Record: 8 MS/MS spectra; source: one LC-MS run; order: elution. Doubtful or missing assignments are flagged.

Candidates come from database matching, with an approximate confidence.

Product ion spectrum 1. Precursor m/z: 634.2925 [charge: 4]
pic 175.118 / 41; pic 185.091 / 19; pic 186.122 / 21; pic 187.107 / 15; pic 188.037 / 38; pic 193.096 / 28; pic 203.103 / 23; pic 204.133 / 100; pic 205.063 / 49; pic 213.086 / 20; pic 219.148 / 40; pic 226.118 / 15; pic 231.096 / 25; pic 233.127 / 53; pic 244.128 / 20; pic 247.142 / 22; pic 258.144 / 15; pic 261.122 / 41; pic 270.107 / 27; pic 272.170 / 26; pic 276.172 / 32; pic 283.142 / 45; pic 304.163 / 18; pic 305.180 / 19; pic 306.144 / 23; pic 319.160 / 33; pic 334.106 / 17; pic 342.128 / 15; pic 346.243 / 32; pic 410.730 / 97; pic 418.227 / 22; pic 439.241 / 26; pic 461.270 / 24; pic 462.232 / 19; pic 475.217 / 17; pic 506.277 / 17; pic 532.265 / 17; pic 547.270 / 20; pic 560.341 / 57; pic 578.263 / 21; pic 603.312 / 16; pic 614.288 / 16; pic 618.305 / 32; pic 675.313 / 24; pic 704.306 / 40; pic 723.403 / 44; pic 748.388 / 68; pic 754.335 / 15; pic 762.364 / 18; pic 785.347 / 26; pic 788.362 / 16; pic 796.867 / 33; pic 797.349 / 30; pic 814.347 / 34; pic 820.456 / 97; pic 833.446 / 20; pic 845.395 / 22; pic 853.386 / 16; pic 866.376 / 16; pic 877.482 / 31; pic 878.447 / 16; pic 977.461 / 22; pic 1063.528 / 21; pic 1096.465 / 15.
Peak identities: 346.243 y3 | 461.270 y4 | 560.341 y5 | 723.403 y6 | 820.456 y7 | 410.730 y7++ | 205.063 b2 | 334.106 b3 | 977.461 y19-NH3++ | 270.107 b3-CH4SO | 475.217 internal PYVD | 603.312 internal PYVDK
Proposed peptide: GM(+15.99)EETEGTNAAH(+57.02)GEAGVPYVDKAK
Est. probability: 15%
Runners-up: GM(+15.99)EETEGTNAAHGE(+57.02)AGVPYVDKAK - 5%; GM(+15.99)EETE(+57.02)GTNAAHGEAGVPYVDKAK - 5%; GM(+15.99)EE(+57.02)TEGTNAAHGEAGVPYVDKAK - 5%
Too few site-determining ions to place the modification firmly.

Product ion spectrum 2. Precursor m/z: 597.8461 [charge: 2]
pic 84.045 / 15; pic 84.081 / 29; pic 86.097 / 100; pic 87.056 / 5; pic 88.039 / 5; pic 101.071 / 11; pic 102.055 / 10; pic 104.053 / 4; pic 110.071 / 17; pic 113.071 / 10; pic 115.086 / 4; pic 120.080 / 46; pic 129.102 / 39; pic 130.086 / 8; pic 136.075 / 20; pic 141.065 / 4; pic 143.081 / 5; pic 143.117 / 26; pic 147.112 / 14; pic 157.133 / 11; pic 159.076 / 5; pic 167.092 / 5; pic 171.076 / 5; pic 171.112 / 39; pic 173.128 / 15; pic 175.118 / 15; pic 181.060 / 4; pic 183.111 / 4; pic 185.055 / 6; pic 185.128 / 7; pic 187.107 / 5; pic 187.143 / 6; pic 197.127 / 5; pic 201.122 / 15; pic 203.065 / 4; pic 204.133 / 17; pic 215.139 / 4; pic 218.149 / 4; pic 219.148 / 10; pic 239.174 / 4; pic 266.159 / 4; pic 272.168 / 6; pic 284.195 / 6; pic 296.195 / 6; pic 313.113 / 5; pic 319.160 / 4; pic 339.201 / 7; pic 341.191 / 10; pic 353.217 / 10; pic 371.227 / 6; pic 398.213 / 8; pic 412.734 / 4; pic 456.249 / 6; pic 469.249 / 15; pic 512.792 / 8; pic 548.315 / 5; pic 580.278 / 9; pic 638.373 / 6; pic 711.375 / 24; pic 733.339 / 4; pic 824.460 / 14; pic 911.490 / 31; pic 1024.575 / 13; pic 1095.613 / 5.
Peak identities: 147.112 y1 | 341.191 y2 | 398.213 y3 | 469.249 y4 | 711.375 y6 | 824.460 y7 | 412.734 y7++ | 911.490 y8 | 456.249 y8++ | 1024.575 y9 | 512.792 y9++ | 1095.613 y10 | 171.112 b2 | 284.195 b3 | 371.227 b4 | 129.102 y1-H2O | 130.086 y1-NH3 | 580.278 y5-H2O | 353.217 b4-H2O | 143.117 a2 | 157.133 internal AL-CO | 173.128 internal LS-CO | 183.111 internal LS-H2O | 185.128 internal AL | 201.122 internal LS | 84.045 immonium E-H2O | 84.081 immonium K-NH3 | 86.097 immonium L/I | 102.055 immonium E | 110.071 immonium H
Proposed peptide: VALSLLEAGH(+57.02)K
Est. probability: 75%

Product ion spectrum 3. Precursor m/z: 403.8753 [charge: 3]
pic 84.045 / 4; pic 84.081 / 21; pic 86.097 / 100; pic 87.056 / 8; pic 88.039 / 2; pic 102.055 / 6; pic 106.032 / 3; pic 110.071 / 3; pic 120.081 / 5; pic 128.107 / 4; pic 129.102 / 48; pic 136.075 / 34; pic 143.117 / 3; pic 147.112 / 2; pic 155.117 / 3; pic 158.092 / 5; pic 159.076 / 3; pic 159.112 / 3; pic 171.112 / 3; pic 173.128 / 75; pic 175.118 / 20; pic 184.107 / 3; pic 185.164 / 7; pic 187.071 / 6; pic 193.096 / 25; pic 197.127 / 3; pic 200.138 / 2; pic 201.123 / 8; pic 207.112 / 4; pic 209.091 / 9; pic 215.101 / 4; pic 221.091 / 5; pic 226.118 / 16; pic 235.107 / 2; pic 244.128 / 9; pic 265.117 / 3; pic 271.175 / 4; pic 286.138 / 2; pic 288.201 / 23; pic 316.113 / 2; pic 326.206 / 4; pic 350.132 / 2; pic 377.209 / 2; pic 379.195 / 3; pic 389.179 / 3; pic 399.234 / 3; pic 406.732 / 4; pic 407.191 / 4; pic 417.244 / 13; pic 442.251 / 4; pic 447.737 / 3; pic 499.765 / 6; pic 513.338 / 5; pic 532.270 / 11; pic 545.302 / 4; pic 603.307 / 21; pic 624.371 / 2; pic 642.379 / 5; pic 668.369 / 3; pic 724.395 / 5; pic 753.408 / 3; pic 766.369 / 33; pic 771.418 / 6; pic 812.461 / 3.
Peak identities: 175.118 y1 | 288.201 y2 | 417.244 y3 | 532.270 y4 | 603.307 y5 | 766.369 y6 | 447.737 y7++ | 201.123 b2 | 158.092 y1-NH3 | 271.175 y2-NH3 | 399.234 y3-H2O | 173.128 a2 | 159.076 internal AD-CO | 187.071 internal AD | 207.112 internal YA-CO | 235.107 internal YA | 244.128 internal DK | 316.113 internal ADE | 350.132 internal YAD | 407.191 internal DKY | 84.045 immonium E-H2O | 84.081 immonium K-NH3 | 86.097 immonium L/I | 88.039 immonium D | 102.055 immonium E | 136.075 immonium Y
Proposed peptide: SLDKYADELR
Est. probability: 99%
Mods: none
Cleavage: one end was not made by the enzyme

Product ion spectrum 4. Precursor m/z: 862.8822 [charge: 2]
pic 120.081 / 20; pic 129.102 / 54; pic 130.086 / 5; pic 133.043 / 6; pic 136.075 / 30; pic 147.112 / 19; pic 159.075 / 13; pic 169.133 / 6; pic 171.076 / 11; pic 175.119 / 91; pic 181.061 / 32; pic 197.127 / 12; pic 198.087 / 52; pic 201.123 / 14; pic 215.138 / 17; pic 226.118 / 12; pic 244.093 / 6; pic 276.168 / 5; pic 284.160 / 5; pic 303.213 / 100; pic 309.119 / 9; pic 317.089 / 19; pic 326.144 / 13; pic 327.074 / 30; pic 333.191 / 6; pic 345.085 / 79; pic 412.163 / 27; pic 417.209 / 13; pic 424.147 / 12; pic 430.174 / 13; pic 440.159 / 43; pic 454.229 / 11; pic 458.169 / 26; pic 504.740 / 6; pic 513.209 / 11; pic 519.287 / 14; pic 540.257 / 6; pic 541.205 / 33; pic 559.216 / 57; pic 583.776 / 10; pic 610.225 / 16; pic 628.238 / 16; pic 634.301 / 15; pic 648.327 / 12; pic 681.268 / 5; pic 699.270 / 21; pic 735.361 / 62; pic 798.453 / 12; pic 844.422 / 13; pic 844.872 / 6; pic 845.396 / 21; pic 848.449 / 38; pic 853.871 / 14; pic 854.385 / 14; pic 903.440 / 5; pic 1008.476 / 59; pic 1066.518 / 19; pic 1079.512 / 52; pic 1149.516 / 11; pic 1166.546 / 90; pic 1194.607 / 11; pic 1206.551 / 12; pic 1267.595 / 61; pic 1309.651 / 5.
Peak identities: 175.119 y1 | 303.213 y2 | 519.287 y4 | 648.327 y5 | 735.361 y6 | 848.449 y7 | 1008.476 y8 | 504.740 y8++ | 1079.512 y9 | 540.257 y9++ | 1166.546 y10 | 583.776 y10++ | 1267.595 y11 | 634.301 y11++ | 345.085 b4 | 458.169 b5 | 559.216 b6 | 1149.516 y10-NH3 | 327.074 b4-H2O | 440.159 b5-H2O | 541.205 b6-H2O | 628.238 b7-H2O | 699.270 b8-H2O | 317.089 a4 | 430.174 a5 | 853.871 precursor-H2O++ | 159.075 internal SA | 197.127 internal LT-H2O | 201.123 internal SL | 215.138 internal LT | 133.043 immonium C(cam)
Proposed peptide: C(+39.99)GGSLTSAC(+57.02)LSETDKR
Est. probability: 70%

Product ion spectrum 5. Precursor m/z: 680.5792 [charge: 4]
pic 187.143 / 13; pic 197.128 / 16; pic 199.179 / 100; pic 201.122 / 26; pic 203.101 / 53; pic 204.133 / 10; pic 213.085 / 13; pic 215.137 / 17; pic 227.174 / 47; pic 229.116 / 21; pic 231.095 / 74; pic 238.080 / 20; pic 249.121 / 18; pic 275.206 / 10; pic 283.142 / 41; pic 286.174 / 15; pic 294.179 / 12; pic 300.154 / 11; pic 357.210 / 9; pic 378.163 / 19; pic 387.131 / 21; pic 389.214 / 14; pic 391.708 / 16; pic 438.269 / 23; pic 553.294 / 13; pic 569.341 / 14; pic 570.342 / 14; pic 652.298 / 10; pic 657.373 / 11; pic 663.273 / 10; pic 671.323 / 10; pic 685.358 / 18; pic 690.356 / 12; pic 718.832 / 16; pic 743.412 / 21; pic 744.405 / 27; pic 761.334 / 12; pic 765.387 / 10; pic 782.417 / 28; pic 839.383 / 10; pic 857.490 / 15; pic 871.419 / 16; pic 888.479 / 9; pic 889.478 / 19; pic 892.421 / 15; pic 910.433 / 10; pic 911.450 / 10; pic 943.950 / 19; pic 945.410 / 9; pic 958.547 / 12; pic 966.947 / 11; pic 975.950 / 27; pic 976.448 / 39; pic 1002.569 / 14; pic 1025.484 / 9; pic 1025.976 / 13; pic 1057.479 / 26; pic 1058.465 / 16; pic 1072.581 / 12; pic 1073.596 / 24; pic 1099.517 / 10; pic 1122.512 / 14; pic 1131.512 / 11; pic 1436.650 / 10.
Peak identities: 275.206 y2 | 438.269 y3 | 553.294 y4 | 690.356 y5 | 910.433 y7 | 1057.479 y8 | 1436.650 y11 | 718.832 y11++ | 975.950 y16++ | 227.174 b2 | 892.421 y7-H2O | 943.950 y16-CH4SO++ | 966.947 y16-H2O++ | 1122.512 y18-NH3++ | 1131.512 b19-H2O++ | 199.179 a2 | 378.163 internal TEF | 976.448 y16++ M+1
Proposed peptide: LLTEFYGTDIQHIEM(+15.99)GYHDYKK as its M+2 isotope
Est. probability: 80%
Runners-up: LLTEFYGTDIQH(+15.99)IEMGYHDYKK as its M+2 isotope - 5%
Too few site-determining ions to place the modification firmly.

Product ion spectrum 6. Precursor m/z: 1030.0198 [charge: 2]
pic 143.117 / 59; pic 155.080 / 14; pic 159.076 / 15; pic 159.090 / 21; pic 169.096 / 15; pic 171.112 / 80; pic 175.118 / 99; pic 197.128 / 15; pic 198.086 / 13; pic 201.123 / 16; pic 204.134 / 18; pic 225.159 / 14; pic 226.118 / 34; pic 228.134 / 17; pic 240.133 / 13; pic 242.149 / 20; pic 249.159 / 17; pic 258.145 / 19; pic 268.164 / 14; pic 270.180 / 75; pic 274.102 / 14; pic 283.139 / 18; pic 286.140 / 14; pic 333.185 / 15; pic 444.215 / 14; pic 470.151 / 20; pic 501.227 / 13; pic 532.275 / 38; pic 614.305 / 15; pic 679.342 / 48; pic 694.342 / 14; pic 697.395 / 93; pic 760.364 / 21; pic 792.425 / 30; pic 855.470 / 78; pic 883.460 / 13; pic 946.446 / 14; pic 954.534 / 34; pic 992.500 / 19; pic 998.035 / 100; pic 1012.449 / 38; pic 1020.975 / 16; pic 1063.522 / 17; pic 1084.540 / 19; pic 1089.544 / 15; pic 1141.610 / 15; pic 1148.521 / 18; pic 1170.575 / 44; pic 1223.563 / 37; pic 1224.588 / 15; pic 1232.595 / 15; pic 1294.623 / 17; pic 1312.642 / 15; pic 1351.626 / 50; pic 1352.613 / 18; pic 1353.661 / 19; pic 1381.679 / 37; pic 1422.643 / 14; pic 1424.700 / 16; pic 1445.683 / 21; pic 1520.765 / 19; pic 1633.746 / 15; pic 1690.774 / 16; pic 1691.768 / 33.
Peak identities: 532.275 y4 | 679.342 y5 | 792.425 y6 | 992.500 y8 | 1063.522 y9 | 1223.563 y10 | 1294.623 y11 | 1351.626 y12 | 1422.643 y13 | 760.364 y14++ | 1633.746 y16 | 1690.774 y17 | 171.112 b2 | 270.180 b3 | 444.215 y3-NH3 | 143.117 a2 | 226.118 internal GPA | 283.139 internal GGPA
Proposed peptide: VAVVGGGPAGAC(+57.02)AAEIFAQE(+57.02)K
Est. probability: 50%
Runners-up: VAVVGGGPAGAC(+57.02)AAEIFAQEK(+57.02) - 15%
Too few site-determining ions to place the modification firmly.

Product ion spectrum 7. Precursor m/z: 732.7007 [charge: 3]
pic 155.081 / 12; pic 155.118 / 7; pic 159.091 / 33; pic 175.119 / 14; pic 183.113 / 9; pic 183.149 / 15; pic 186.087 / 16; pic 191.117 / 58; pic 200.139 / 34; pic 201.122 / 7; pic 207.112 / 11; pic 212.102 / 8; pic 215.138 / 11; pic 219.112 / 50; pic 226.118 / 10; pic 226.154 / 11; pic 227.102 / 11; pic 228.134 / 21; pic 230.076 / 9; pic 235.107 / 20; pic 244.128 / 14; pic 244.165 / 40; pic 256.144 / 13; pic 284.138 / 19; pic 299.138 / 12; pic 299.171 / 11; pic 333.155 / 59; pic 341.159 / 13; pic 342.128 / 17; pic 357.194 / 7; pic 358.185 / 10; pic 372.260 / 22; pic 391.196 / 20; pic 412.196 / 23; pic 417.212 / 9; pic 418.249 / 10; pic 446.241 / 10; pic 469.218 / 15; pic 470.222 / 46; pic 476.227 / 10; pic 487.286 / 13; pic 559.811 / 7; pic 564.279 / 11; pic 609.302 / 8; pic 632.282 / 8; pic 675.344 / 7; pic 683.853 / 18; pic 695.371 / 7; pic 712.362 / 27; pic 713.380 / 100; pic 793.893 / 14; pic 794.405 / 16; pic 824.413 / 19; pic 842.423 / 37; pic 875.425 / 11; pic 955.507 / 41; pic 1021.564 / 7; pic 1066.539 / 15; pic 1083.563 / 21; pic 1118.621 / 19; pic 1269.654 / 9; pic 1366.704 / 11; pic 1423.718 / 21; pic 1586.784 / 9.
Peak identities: 244.165 y2 | 372.260 y3 | 487.286 y4 | 713.380 y6 | 357.194 y6++ | 842.423 y7 | 955.507 y8 | 1083.563 y9 | 1269.654 y10 | 1366.704 y11 | 683.853 y11++ | 1423.718 y12 | 712.362 y12++ | 1586.784 y13 | 793.893 y13++ | 875.425 y14++ | 219.112 b2 | 333.155 b3 | 446.241 b4 | 609.302 b5 | 226.154 y2-H2O | 695.371 y6-H2O | 824.413 y7-H2O | 1066.539 y9-NH3 | 675.344 y11-NH3++ | 191.117 a2 | 155.081 internal GP | 186.087 internal AN | 200.139 internal NL-CO | 227.102 internal EP | 228.134 internal NL | 244.128 internal DK | 256.144 internal PW-CO | 284.138 internal PW | 299.171 internal ANL | 341.159 internal GPW | 342.128 internal PED | 391.196 internal NLY | 412.196 internal PWQ | 469.218 internal GPWQ | 470.222 internal PEDK | 159.091 immonium W
Proposed peptide: FANLYYGPWQIEPEDKPK as its M+1 isotope
Est. probability: 99%
Mods: none

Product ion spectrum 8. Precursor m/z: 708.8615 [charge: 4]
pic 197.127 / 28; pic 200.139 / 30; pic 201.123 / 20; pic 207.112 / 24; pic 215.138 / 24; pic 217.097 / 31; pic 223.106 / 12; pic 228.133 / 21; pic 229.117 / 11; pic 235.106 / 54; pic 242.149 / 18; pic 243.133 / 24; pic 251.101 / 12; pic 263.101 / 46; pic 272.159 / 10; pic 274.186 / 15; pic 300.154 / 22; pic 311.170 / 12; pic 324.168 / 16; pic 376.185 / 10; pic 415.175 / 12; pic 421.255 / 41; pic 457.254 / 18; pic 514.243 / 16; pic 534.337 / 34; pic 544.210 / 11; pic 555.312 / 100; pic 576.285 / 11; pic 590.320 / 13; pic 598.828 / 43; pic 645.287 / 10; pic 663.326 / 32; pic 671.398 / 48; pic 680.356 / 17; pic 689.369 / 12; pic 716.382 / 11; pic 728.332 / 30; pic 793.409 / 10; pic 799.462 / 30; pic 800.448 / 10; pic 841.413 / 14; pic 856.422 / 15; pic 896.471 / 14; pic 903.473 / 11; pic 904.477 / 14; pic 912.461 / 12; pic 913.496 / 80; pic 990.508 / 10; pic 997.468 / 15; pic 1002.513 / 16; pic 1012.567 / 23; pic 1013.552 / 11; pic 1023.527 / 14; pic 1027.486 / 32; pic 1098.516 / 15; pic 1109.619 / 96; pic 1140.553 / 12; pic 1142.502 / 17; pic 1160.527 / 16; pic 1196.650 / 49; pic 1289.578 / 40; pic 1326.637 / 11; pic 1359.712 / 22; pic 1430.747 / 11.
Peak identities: 274.186 y2 | 421.255 y3 | 534.337 y4 | 671.398 y5 | 799.462 y6 | 913.496 y7 | 457.254 y7++ | 1012.567 y8 | 1109.619 y9 | 555.312 y9++ | 1196.650 y10 | 598.828 y10++ | 1359.712 y11 | 680.356 y11++ | 1430.747 y12 | 263.101 b2 | 376.185 b3 | 997.468 b9 | 1160.527 b10 | 1289.578 b11 | 645.287 b11++ | 896.471 y7-NH3 | 590.320 y10-NH3++ | 235.106 a2 | 197.127 internal PV | 201.123 internal DI-CO | 215.138 internal IE-CO | 223.106 internal YS-CO | 229.117 internal DI | 243.133 internal IE | 251.101 internal YS | 311.170 internal PVN | 576.285 internal PVNQH | 689.369 internal PVNQHI
Proposed peptide: FDIELAH(+57.02)GGYELAYSPVNQHIFVR
Est. probability: 50%
Runners-up: FDIE(+57.02)LAHGGYELAYSPVNQHIFVR - 25%
Too few site-determining ions to place the modification firmly.

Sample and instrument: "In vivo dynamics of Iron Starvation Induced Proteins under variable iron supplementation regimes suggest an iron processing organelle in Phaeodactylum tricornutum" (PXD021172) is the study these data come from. Species sampled: Phaeodactylum tricornutum. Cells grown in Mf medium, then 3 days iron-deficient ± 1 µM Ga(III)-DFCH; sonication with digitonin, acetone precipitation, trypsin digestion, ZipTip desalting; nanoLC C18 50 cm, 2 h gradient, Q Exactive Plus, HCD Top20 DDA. Sample conditions: material: cells. Digestion of the proteins employed trypsin. Acquisition instrument: Q Exactive Plus.